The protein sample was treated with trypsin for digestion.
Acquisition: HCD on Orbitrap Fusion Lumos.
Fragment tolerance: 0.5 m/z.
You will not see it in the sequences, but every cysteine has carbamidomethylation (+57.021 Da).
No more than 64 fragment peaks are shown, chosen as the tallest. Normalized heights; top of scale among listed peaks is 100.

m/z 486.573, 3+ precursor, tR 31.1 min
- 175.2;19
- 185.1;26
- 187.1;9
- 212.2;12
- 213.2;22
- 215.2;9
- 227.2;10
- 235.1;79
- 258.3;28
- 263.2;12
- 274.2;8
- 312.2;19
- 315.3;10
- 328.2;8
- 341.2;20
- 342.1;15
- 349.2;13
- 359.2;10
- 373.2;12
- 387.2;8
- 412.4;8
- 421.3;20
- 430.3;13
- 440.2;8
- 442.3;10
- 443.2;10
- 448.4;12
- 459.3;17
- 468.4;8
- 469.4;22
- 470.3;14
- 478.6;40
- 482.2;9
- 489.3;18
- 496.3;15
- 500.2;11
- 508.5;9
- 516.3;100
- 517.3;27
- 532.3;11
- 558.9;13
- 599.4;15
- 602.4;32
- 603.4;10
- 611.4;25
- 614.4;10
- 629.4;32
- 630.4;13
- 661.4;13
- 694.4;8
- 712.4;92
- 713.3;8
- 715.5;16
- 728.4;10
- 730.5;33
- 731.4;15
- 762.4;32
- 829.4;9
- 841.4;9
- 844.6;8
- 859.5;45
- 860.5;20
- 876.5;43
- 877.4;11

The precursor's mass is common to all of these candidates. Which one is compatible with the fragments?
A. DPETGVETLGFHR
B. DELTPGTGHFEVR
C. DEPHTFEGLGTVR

A = DPETGVETLGFHR.

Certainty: near certain
Fragment assignments:
y1: 175.2
a2: 185.1
b2: 213.2
y2: 312.2
y7^2+: 430.3
y3: 459.3
b5-H2O: 482.2
b5: 500.2
y9^2+: 508.5
y4: 516.3
y4 iso1: 517.3
y10^2+: 558.9
b6: 599.4
y5-H2O: 611.4
y5: 629.4
y5 iso1: 630.4
b7: 728.4
y6: 730.5
y6 iso1: 731.4
b8: 829.4
y7: 859.5
y7 iso1: 860.5